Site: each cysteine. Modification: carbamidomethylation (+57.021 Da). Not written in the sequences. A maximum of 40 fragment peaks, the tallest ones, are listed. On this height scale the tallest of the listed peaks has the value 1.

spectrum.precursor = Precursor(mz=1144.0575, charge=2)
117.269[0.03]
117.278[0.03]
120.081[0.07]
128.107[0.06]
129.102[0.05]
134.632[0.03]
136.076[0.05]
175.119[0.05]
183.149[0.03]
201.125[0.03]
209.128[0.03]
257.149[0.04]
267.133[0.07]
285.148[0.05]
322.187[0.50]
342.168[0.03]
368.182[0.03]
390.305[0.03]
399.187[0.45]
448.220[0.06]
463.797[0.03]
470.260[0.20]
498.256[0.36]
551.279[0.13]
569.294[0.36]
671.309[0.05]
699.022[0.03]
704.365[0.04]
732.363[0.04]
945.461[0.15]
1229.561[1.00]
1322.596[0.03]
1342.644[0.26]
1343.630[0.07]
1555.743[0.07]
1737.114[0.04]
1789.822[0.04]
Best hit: [Acetyl]-LEGGVAYNVIPATMSASFDFR, high, 90%
Elemental formula: C103H155N25O32S; Calculated monoisotopic mass: 2286.0991 Da; Precursor error: +0.6 ppm; Matched intensity: 88%; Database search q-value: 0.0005; Source protein: Aminoacylase-1 (ACY1, Q03154); Protein positions: 256-276; Order not shown by the fragments: L1-E2, N8-V9, P11-A16, S17-D19
Labelled peaks: 175.119: y1, 322.187: y2, 671.309: y5, 1229.561: y11, 1342.644: y12, 1555.743: y14, 285.148: b2, 342.168: b3, 399.187: b4, 498.256: b5, 569.294: b6, 732.363: b7, 945.461: b9, 267.133: b2-H2O, 551.279: b6-H2O, 128.107: a1, 257.149: a2, 470.260: a5, 704.365: a7, 448.220: VAYN internal, 120.081: imm. F, 136.076: imm. Y

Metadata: Origin (species): Homo sapiens. The sample: run type: fraction series; material: kidney cortex biopsy, pooled; fraction: gel slice 16. Protein cleavage by trypsin. Which instrument? Q Exactive HF.